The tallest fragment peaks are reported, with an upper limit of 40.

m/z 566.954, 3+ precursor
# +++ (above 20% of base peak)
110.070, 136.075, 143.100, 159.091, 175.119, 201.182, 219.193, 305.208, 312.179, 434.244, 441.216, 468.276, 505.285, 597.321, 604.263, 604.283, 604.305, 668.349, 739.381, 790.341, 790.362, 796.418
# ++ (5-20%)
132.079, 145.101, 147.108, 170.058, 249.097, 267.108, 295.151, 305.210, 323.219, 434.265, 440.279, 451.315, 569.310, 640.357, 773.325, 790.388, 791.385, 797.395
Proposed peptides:
1. [iTRAQ8plex]-YEAAGIWYEHR 0.99
Formula: C72[13C]7H111N20[15N]O21
Marked peaks:
  175.119 y1 +R
  312.179 y2 +H
  441.216 y3 +E
  604.283 y4 +Y
  790.362 y5 +W
  468.276 b1 +[iTRAQ8plex]-Y
  597.321 b2 +E
  668.349 b3 +A
  739.381 b4 +A
  796.418 b5 +G
  295.151 y2-NH3
  773.325 y5-NH3
  440.279 a1
  640.357 a3
  249.097 internal-EH-H2O
  267.108 internal-EH
  110.070 imm(H)
  136.075 imm(Y)
  159.091 imm(W)
  305.210 intact tag

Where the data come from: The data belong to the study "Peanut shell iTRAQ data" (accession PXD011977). The sample was obtained from Arachis hypogaea. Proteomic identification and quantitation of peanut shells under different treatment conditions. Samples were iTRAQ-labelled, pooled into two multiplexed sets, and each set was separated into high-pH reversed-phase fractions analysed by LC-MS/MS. Proteolysis was carried out with trypsin. Which instrument? TripleTOF 5600.